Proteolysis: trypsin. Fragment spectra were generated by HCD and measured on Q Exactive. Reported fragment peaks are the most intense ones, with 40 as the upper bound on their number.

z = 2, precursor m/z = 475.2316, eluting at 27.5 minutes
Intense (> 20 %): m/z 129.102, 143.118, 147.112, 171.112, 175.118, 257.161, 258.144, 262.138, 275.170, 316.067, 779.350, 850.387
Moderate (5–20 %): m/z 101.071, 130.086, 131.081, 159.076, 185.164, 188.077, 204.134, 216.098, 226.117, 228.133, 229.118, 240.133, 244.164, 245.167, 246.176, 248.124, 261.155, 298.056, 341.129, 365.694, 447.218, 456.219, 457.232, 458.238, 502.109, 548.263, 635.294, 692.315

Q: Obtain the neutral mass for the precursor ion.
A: The expression (m/z − 1.00728) × 2 evaluates to 948.449 Da.

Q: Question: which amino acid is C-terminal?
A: Lysine (K).

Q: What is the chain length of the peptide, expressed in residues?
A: 10 residues long.

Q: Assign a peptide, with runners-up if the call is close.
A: VASGSTGDQK [confident]

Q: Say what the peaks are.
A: 101.07 = immonium Q, 129.10 = y1-H2O, 130.09 = y1-NH3, 131.08 = int. AS-CO, 143.12 = a2, 147.11 = y1, 159.08 = int. AS, 171.11 = b2, 216.10 = int. ASG, 240.13 = b3-H2O, 257.16 = y2-H2O, 258.14 = b3, 275.17 = y2, 447.22 = y4, 548.26 = y5, 635.29 = y6, 692.32 = y7, 779.35 = y8, 850.39 = y9

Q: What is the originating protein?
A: Protein-arginine deiminase type-4 (PADI4, Q9UM07, Homo sapiens), residues 82 to 91.

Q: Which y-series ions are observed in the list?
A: y1, y2, y4, y5, y6, y7, y8 and y9.